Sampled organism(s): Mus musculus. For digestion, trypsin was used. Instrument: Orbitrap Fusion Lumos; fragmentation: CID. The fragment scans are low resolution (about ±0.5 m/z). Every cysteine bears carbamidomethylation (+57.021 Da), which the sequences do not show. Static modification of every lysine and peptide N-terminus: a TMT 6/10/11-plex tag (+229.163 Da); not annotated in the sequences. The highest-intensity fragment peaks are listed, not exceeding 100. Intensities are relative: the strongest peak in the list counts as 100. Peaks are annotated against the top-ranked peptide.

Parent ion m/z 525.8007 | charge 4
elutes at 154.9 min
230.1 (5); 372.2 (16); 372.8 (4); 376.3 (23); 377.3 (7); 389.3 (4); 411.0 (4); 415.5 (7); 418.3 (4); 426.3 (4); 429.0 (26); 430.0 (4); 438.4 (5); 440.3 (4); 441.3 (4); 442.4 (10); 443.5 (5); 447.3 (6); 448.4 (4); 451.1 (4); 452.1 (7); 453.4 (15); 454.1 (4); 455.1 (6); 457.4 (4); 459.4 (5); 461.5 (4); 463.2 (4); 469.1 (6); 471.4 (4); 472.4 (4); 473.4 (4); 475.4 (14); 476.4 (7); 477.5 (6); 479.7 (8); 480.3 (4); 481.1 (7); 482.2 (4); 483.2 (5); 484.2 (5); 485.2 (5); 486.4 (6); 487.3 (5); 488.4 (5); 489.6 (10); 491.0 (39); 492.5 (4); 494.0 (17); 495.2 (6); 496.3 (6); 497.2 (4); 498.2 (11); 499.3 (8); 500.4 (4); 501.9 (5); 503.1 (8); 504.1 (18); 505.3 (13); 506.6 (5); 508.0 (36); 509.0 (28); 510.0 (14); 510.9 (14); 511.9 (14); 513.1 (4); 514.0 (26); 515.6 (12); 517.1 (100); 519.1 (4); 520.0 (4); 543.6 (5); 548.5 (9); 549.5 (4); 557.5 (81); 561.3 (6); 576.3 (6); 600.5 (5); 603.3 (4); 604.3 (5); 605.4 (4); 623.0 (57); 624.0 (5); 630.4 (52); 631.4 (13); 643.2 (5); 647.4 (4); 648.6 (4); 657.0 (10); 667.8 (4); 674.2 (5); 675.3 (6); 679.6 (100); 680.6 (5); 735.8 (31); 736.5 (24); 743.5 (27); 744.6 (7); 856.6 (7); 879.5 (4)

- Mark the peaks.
  y(12)+++ 491.0
y(4)+ 514.0
b(3)+ 517.1
y(9)++ 557.5
y(10)++ 623.0
b(4)+ 630.4
b(4)+ isotope 631.4
y(5)+ 643.2
y(11)++ 679.6
y(12)++ 735.8
b(5)+ 743.5
b(5)+ isotope 744.6
y(7)+ 879.5

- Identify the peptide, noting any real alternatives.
  SSLIILMPHHVEPLER
Certainty: 0.99